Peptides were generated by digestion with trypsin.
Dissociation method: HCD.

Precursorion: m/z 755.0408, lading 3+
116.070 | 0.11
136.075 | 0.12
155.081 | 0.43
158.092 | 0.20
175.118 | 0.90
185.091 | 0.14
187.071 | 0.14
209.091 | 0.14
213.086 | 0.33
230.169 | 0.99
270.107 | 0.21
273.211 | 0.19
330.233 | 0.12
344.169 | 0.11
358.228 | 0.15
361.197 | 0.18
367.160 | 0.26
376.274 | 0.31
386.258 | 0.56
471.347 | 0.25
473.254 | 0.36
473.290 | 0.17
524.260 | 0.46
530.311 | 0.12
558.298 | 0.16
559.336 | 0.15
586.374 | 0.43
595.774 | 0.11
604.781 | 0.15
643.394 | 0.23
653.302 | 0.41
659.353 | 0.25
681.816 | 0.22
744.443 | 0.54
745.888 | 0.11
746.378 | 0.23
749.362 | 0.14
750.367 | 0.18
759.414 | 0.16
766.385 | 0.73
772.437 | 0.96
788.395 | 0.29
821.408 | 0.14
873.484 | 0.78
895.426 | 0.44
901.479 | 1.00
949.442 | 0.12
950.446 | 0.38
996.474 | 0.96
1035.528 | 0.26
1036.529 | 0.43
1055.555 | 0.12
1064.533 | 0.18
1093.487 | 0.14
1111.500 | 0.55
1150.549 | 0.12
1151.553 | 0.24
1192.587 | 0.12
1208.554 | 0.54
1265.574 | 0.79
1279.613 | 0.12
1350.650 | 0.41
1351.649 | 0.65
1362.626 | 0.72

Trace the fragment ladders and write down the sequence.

Charge 3+ and m/z 755.0408 put the neutral mass of the precursor at 2262.101 Da.

y series, reading in from the C-terminus, initial value water plus a proton (19.018):
y1 175.118: +156.100 = R
y2 361.197: +186.079 = W
y3 524.260: +163.063 = Y
y4 653.302: +129.042 = E
y5 766.385: +113.083 = L/I
y6 895.426: +129.041 = E
y7 996.474: +101.048 = T
y8 1111.500: +115.026 = D
y9 1208.554: +97.054 = P
y10 1265.574: +57.020 = G
y11 1362.626: +97.052 = P
From the last y ion to the intact peptide (MH+): 900.48 = a gap of unknown composition

b series (read from the N-terminus; start 1.007, a proton):
b2 471.347: +470.340 = a mass that would fit K(+229.16) + L/I
b3 586.374: +115.027 = D
b4 643.394: +57.020 = G
b5 772.437: +129.043 = E
b6 901.479: +129.042 = E
b8 1055.555: +154.076 = a mass that would fit G + P

That gives [470.340]DGEEPGPDTELEYWR; these steps do not settle the rest. Mass does not tell L from I, so L stands for either.

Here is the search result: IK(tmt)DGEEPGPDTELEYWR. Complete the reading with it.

470.340 Da is IK(tmt), whose residues add up to 470.342.
Total: 2262.101 Da calculated, 2262.101 Da from the precursor.

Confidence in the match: very strong, 99%
Fragment matches:
175.12 y1+ +R
361.20 y2+ +W
524.26 y3+ +Y
653.30 y4+ +E
766.39 y5+ +L
895.43 y6+ +E
996.47 y7+ +T
1111.50 y8+ +D
1208.55 y9+ +P
604.78 y9++
1265.57 y10+ +G
1362.63 y11+ +P
681.82 y11++
471.35 b2+ +IK(tmt)
586.37 b3+ +D
643.39 b4+ +G
772.44 b5+ +E
901.48 b6+ +E
1055.56 b8+ +PG
749.36 b12++
158.09 y1-NH3+
344.17 y2-NH3+
1093.49 y8-H2O+
595.77 y9-H2O++
1351.65 b11-NH3+
744.44 a5+
873.48 a6+
155.08 internal-PG
185.09 internal-PD-CO
187.07 internal-GE
213.09 internal-PD
270.11 internal-GPD
367.16 internal-PGPD
473.29 internal-K(tmt)D
530.31 internal-K(tmt)DG
659.35 internal-K(tmt)DGE
136.08 immonium Y
230.17 whole tag